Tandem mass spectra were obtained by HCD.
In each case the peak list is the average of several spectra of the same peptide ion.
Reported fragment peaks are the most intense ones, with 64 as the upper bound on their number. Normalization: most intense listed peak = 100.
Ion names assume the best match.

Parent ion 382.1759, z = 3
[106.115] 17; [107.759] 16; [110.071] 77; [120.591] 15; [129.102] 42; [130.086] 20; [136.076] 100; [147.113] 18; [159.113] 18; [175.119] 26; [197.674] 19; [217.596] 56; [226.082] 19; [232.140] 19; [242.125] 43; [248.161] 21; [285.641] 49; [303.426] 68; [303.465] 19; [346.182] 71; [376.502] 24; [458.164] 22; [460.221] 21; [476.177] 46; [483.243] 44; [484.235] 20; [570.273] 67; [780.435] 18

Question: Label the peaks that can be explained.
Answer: Imm-H = 110.071 | Imm-Y = 136.076 | y(1) = 175.119 | b(2) = 226.082 | y(2) = 232.140 | y(4)^2 = 242.125 | y(5)^2 = 285.641 | y(3) = 346.182 | precursor-17^3 = 376.502 | b(4)-18 = 458.164 | y(8)^2 = 460.221 | b(4) = 476.177 | y(4) = 483.243 | y(5) = 570.273

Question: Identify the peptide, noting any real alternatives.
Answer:
* Q[Gln->pyro-Glu]NYSVSHNGR	very strong

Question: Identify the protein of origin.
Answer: Colicin I receptor (cirA, P17315), residues 275 to 284.

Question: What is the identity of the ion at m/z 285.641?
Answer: The peak at m/z 285.641 is the ion y(5)^2, which here means the last 5 residues (SHNGR), charge 2+.